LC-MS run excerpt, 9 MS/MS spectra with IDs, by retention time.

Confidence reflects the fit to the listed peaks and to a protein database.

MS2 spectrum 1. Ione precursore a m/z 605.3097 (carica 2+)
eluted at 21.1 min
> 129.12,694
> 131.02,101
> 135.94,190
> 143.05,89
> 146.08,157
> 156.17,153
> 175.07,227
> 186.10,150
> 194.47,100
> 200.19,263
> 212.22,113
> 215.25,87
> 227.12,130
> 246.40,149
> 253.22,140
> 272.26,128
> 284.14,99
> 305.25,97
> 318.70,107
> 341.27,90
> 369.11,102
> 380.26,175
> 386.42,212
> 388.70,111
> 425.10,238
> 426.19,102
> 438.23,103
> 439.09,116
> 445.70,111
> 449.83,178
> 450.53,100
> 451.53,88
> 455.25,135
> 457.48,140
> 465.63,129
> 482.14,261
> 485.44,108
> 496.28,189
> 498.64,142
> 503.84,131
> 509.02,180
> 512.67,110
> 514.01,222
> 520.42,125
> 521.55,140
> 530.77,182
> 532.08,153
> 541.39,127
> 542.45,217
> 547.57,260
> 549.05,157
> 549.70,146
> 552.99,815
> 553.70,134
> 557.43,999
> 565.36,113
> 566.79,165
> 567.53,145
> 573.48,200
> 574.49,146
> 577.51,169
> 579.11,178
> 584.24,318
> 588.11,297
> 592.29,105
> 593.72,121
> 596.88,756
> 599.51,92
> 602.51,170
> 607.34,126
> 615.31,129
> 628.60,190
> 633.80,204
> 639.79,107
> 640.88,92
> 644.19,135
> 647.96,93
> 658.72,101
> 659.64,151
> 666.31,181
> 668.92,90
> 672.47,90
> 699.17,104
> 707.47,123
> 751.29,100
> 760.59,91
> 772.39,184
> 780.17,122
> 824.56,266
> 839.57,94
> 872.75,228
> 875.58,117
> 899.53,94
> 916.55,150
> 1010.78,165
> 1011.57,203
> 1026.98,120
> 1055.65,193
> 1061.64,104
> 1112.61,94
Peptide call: QGFGGHKEPPR (strong)
Assignments: 175.07: y1, 186.10: b2, 272.26: y2, 305.25: a3, 369.11: y3, 584.24: b6

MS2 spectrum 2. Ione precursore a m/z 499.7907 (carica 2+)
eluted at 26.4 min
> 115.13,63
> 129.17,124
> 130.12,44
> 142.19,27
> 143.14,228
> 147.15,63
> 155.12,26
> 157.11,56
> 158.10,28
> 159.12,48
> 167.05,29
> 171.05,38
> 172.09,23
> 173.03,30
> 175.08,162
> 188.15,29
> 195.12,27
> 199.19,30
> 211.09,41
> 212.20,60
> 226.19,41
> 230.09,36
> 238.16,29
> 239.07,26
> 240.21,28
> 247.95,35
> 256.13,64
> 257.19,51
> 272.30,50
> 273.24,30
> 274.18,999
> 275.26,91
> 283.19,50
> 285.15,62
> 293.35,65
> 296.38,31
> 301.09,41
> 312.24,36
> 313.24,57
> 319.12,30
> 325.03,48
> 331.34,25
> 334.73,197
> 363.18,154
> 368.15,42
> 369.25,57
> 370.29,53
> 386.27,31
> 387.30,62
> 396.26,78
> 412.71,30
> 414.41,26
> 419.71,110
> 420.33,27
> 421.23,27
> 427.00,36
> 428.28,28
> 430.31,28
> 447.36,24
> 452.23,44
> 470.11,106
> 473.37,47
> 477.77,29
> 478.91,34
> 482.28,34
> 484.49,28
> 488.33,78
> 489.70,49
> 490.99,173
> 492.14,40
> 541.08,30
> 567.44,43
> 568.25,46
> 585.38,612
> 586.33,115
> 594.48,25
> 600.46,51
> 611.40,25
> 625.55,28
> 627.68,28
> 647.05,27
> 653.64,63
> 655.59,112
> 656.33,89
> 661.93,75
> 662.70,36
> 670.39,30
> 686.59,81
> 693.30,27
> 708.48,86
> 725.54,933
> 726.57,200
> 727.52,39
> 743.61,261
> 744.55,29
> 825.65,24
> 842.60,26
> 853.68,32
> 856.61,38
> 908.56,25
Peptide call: RVGPSIDVR (very strong)
Assignments: 129.17: a1, 175.08: y1, 238.16: b2-H2O, 274.18: y2, 313.24: b3, 334.73: y6-H2O^2, 363.18: b7^2 or y7-H2O^2, 490.99: parent-H2O^2, 686.59: y6, 708.48: b7-NH3, 725.54: b7, 726.57: b7 iso1, 743.61: y7, 744.55: y7 iso1, 842.60: y8

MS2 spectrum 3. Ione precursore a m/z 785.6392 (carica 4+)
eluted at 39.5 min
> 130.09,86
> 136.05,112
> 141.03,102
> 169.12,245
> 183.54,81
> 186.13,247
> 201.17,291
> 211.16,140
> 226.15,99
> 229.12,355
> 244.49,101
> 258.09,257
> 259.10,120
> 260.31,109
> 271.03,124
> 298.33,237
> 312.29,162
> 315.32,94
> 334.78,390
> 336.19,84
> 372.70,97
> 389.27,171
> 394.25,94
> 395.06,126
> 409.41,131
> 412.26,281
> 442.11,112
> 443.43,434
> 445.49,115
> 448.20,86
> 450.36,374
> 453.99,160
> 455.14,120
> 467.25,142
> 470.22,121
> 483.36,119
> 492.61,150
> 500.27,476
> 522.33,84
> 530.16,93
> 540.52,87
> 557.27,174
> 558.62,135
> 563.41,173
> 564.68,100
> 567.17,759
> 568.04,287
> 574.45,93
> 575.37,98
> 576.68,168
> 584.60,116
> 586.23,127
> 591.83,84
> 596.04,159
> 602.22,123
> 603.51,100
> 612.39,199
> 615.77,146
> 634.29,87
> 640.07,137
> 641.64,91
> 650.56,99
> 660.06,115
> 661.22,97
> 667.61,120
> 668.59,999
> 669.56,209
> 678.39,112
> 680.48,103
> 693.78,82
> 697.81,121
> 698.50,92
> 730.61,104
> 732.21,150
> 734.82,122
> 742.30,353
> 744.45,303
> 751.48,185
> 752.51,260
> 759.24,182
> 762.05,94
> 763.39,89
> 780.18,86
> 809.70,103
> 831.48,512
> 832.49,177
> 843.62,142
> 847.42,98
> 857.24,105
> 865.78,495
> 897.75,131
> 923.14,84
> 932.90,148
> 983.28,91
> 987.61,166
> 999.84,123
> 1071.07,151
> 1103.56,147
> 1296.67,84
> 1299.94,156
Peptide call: EVTTGSVNKAPSSNSGNVPAENPAYPQPAQK (strong)
Assignments: 136.05: immonium Y, 201.17: a2, 211.16: b2-H2O, 229.12: b2, 312.29: b3-H2O, 334.78: y6^2, 443.43: y4, 500.27: y9^2, 557.27: b6-H2O or y10^2, 575.37: b6, 668.59: y6, 669.56: y6 iso1, 730.61: b15^2, 759.24: b16^2, 831.48: y7, 832.49: y7 iso1, 865.78: b18^2, 987.61: b10, 1071.07: b22^2

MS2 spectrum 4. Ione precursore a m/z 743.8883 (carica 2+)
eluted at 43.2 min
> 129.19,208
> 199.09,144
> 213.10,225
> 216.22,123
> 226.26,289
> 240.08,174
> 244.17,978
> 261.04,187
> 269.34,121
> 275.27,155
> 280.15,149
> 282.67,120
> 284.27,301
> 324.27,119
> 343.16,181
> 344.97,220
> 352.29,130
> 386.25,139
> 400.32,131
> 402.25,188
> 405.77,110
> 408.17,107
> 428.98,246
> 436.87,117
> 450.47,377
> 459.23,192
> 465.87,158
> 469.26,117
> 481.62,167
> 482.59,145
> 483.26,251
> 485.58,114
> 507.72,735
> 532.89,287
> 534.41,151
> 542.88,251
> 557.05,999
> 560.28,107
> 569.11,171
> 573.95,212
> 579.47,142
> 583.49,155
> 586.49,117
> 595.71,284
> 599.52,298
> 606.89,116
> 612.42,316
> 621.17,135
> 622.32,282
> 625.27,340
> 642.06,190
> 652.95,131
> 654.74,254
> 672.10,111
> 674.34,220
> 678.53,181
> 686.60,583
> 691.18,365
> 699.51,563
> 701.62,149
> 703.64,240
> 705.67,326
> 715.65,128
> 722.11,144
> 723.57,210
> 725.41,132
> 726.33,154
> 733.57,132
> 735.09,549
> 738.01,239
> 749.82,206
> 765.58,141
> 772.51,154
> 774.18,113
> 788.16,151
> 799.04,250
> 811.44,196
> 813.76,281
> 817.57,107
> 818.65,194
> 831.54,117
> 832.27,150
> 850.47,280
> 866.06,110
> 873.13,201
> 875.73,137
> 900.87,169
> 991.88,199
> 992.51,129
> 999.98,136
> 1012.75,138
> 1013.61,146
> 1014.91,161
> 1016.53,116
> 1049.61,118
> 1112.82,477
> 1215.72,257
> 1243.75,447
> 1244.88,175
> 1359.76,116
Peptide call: DAGRSGEVIQVMPK (strong)
Assignments: 129.19: y1-H2O, 216.22: a3, 226.26: y2-H2O or b3-H2O, 244.17: b3 or y2, 400.32: b4, 459.23: a5, 469.26: b5-H2O, 557.05: b11^2, 686.60: y13^2, 715.65: y6, 735.09: parent-H2O^2, 772.51: b8, 1013.61: b10, 1112.82: b11, 1243.75: y11, 1244.88: y11 iso1

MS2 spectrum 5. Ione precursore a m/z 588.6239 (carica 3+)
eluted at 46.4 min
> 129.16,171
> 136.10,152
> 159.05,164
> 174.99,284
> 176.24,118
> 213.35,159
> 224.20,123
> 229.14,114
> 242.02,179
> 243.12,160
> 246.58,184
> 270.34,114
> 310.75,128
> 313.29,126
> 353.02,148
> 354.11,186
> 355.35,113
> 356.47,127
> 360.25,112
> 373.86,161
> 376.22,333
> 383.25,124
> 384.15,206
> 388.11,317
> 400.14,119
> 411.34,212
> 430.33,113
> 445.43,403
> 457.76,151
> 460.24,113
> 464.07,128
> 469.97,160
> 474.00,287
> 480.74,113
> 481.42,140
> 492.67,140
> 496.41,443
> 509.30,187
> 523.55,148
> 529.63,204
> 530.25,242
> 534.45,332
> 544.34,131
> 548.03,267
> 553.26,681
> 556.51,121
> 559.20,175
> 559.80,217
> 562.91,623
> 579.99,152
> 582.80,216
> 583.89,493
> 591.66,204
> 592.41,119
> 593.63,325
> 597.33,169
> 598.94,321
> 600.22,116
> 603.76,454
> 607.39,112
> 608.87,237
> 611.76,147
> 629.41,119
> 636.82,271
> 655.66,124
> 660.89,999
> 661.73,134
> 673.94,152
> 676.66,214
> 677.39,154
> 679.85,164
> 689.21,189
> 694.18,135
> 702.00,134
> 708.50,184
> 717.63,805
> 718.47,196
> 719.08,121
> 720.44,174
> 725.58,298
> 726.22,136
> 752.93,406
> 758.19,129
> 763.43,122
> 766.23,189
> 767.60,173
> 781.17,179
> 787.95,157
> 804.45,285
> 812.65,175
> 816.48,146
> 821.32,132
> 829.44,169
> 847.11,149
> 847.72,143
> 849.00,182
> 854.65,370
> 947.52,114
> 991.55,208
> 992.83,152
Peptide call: ASTAIDTLHSEYSGVGR (very strong)
Assignments: 136.10: immonium Y, 159.05: b2, 174.99: y1, 242.02: b3-H2O, 388.11: y4, 496.41: y9^2, 553.26: y10^2, 559.20: b6, 582.80: parent-H2O^3, 603.76: y11^2, 660.89: y12^2, 717.63: y13^2 or b14^2, 752.93: y14^2, 847.11: y16^2

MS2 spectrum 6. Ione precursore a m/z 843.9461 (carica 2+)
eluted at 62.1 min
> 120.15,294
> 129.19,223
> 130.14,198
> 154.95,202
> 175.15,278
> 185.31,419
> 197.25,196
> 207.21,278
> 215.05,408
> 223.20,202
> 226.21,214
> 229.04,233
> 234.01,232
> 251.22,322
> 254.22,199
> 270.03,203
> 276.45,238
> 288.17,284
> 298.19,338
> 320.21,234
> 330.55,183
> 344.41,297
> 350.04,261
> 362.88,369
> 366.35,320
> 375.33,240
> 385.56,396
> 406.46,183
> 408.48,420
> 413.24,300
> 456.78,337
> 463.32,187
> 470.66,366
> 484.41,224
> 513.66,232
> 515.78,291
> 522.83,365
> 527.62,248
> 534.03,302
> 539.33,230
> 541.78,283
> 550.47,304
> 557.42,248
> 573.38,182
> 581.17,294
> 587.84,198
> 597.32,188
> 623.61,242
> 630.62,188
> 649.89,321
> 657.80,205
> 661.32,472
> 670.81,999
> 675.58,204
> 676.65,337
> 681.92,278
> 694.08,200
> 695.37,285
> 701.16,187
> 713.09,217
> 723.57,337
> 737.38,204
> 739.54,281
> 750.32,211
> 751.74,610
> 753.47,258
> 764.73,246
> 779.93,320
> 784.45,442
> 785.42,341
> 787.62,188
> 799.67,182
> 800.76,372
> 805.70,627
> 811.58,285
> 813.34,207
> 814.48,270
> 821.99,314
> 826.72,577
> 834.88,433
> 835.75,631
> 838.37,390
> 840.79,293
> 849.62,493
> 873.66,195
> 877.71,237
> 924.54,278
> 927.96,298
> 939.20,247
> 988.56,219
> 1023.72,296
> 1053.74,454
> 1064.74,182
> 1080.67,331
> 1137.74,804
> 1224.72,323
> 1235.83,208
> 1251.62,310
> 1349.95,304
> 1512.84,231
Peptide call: LHSVLGGVLTEYENR (strong)
Assignments: 175.15: y1, 223.20: a2, 251.22: b2, 320.21: b3-H2O, 550.47: b5, 581.17: y4, 675.58: y12^2, 787.62: y14^2, 811.58: y6, 834.88: parent-H2O^2, 835.75: parent-NH3^2, 924.54: y7, 1023.72: y8, 1080.67: y9, 1137.74: y10, 1349.95: y12, 1512.84: b14

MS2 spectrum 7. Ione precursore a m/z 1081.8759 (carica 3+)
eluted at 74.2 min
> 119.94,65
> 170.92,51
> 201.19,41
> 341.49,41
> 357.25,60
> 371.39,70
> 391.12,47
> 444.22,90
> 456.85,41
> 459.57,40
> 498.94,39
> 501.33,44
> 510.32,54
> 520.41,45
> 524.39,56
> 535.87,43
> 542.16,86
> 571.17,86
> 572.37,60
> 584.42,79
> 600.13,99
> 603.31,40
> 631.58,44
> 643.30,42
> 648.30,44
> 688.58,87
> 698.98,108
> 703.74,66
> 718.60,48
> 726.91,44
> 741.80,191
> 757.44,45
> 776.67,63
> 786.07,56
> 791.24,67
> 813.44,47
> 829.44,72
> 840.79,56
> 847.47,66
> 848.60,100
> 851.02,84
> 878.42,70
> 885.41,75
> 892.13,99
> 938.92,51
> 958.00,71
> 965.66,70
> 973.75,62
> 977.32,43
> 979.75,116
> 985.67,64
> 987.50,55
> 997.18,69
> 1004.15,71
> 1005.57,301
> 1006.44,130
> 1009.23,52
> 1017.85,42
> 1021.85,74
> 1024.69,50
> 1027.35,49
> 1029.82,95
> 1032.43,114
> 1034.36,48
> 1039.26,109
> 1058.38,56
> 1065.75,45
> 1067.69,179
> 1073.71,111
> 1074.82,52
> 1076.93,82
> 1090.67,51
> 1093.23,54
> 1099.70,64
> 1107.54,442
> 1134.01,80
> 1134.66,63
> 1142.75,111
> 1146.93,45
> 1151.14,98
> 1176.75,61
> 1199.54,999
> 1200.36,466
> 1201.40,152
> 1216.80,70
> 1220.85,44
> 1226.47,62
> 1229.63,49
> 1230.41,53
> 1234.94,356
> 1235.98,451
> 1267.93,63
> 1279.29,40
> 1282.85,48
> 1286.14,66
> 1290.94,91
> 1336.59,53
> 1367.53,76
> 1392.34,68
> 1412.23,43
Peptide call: SESSADAQAPSPGFESTLPVSGRTEALSPLVR (strong)
Assignments: 119.94: immonium F, 391.12: b4, 444.22: b5-H2O, 571.17: y5, 600.13: y11^2, 648.30: b7, 741.80: y14^2, 847.47: b9, 848.60: y16^2, 892.13: y17^2, 979.75: b20^2, 985.67: y9, 1029.82: y19^2, 1107.54: y21^2, 1199.54: y23^2, 1234.94: y24^2, 1235.98: b25-H2O^2

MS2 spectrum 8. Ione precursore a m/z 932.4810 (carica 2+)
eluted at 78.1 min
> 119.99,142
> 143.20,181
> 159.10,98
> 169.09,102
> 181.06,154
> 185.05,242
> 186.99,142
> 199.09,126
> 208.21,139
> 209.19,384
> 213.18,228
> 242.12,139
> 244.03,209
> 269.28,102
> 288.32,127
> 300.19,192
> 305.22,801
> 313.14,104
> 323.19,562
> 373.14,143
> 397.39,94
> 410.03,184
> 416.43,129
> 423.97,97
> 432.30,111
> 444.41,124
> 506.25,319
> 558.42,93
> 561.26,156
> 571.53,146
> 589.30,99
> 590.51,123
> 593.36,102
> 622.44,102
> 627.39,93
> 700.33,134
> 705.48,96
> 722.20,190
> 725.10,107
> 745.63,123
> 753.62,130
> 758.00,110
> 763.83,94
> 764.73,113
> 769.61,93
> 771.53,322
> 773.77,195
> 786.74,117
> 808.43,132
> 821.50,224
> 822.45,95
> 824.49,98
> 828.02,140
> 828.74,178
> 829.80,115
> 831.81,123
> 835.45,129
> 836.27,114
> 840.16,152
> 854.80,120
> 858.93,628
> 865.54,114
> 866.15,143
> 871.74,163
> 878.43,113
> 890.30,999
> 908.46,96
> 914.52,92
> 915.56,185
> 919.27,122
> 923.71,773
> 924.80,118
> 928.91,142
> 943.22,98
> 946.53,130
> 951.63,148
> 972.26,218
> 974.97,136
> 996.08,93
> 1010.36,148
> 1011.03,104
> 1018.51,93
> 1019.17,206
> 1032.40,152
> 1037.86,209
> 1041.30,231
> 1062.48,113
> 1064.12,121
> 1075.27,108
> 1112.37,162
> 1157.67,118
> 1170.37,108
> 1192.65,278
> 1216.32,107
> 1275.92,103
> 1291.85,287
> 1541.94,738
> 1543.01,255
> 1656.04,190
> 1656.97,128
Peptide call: HANPGLEGQEMWLILR (strong)
Assignments: 159.10: immonium W, 181.06: a2, 209.19: b2, 288.32: y2, 305.22: b3-H2O, 323.19: b3, 590.51: b6, 771.53: y13^2, 828.74: y14^2, 923.71: parent-H2O^2, 1541.94: y13, 1543.01: y13 iso1, 1656.04: y14, 1656.97: y14 iso1

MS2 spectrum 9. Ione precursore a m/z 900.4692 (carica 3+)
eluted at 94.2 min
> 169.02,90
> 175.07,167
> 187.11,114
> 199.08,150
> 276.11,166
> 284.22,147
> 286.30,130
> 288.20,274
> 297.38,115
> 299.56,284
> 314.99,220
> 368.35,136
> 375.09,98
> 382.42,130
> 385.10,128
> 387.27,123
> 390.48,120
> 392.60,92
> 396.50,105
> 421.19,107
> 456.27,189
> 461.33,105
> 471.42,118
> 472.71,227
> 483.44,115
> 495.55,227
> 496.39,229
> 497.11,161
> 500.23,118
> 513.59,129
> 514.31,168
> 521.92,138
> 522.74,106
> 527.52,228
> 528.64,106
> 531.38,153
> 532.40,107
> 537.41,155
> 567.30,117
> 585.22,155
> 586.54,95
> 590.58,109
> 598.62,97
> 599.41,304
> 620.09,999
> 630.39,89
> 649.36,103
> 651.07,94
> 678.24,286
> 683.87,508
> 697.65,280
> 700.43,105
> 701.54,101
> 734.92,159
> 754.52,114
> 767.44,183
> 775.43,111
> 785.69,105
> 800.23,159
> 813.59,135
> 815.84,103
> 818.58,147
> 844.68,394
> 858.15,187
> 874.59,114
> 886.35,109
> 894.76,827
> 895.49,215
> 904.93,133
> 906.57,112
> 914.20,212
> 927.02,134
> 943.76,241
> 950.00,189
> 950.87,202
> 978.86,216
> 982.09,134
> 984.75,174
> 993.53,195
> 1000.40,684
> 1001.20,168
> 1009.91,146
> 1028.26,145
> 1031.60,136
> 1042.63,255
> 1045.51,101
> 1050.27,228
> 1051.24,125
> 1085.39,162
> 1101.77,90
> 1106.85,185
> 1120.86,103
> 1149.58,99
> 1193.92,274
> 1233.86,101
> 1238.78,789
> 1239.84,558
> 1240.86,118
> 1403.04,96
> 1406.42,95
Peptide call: QSVSEAVTALDMTGAPVVVFVHAGTGR (very strong)
Assignments: 175.07: y1, 297.38: b3-H2O, 390.48: y4, 461.33: y5, 514.31: b5-NH3, 531.38: b5, 598.62: y6, 620.09: y12^2, 683.87: y14^2, 697.65: y7, 800.23: y16^2, 844.68: y8, 894.76: parent-H2O^3, 914.20: y18^2, 943.76: y9, 1000.40: y20^2, 1042.63: y10, 1085.39: y22^2, 1101.77: b11, 1238.78: y12, 1239.84: y12 iso1

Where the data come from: The biological material was derived from Methylorubrum extorquens PA1. Conditions of this sample: strain: PA1; material: bacterial cells. Enzyme used for proteolysis: trypsin. Fragmentation was carried out by HCD, with Orbitrap Fusion as the instrument. Fragment masses are of low resolution, good to about 0.5 m/z.